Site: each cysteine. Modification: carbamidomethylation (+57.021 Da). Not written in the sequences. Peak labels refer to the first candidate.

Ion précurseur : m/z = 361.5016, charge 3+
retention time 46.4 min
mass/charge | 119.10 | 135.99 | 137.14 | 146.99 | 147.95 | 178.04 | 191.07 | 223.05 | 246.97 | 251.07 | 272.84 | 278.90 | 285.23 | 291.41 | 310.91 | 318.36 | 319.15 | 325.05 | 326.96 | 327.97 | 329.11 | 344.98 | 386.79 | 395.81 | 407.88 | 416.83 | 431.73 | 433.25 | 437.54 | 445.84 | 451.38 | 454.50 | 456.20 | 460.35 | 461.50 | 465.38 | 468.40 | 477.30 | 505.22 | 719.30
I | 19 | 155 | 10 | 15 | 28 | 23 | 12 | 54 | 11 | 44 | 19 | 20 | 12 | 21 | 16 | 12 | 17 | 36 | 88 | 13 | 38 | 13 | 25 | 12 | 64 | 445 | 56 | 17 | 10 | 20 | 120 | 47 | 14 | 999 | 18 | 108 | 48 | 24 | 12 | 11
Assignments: 147.95 y1, 416.83 y6(2+), 460.35 y7(2+), 251.07 b2, 468.40 b7(2+), 407.88 y6-H2O(2+), 451.38 y7-H2O(2+), 223.05 a2, 135.99 Y immonium
Proposed peptides:
1) YSLYRDHE (99%)
PTMs: none | Formula: C48H67N13O16 | Calculated monoisotopic mass: 1081.4829 Da | Error: +0.1 ppm | Matched intensity: 72% | Bond coverage: 3 of 7 | Source protein: 10 kDa heat shock protein, mitochondrial (hsp10, O59804) | Protein's organism: Schizosaccharomyces pombe | Precursor neutral mass: 1081.483 Da | Residues the ladder does not order: L3-H7

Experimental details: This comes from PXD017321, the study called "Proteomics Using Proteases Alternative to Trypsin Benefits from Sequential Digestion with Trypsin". The sample comes from Schizosaccharomyces pombe OY26. Sample conditions: strain: oy26; material: whole cell lysate; extract: in-gel digest with GluC. Digestion was done with Glu-C. Spectra were acquired by CID fragmentation; the instrument was LTQ Orbitrap Elite. MS2 resolution: low (0.5 m/z tolerance).